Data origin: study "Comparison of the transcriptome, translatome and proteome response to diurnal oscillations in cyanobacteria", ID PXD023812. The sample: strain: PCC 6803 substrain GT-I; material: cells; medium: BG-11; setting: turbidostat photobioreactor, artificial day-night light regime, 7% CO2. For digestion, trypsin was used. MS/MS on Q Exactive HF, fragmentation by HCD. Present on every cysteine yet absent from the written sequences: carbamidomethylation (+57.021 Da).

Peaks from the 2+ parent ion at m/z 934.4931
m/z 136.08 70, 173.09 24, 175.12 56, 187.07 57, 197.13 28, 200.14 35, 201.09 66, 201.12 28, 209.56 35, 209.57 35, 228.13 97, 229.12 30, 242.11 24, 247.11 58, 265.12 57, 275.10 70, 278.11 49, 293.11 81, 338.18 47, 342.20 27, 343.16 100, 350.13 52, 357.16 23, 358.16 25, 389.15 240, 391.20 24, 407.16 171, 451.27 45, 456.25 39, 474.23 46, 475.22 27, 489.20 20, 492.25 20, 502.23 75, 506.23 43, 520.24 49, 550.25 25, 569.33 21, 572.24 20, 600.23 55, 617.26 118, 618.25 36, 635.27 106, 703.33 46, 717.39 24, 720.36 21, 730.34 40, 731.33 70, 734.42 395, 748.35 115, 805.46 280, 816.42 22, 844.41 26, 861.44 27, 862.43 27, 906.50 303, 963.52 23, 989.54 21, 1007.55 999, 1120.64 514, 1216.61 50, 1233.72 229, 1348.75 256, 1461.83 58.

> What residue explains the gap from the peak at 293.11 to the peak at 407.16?
The observed gap, 114.05, agrees with the residue mass of asparagine (N), 114.04.

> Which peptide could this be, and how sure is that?
EYNLDLITTAPSVIYR
Reliability: 99%
Next best: nothing close

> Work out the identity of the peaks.
y9 = 1007.55; y10 = 1120.64; y6 = 734.42; y8 = 906.50; y7 = 805.46; y12 = 1348.75; b3-H2O = 389.15; y11 = 1233.72; b3 = 407.16; b5-H2O = 617.26; b6 = 748.35; b5 = 635.27; int. NLD = 343.16; int. NL = 228.13; b2 = 293.11; b4-H2O = 502.23; b6-NH3 = 731.33; immonium Y = 136.08; b2-H2O = 275.10; y13 = 1461.83; a2 = 265.12; y1 = 175.12; int. YN = 278.11; b4 = 520.24; y2 = 338.18; y3 = 451.27; int. YNLD = 506.23; b6-H2O = 730.34; int. NLDL = 456.25; int. NL-CO = 200.14; int. LD = 229.12; int. LD-CO = 201.12; int. LDL = 342.20; b7 = 861.44; b7-NH3 = 844.41; int. YNL = 391.20; y6-NH3 = 717.39; int. TA = 173.09; y9-H2O = 989.54; a6 = 720.36; a4 = 492.25

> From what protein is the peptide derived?
Elongation factor 4 (lepA, P74751), residues 363 to 378.

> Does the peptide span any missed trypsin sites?
Missed cleavages: none.

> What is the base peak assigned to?
Ion: y9. m/z: 1007.55. Corresponds to the last 9 residues (TTAPSVIYR), charge 1+.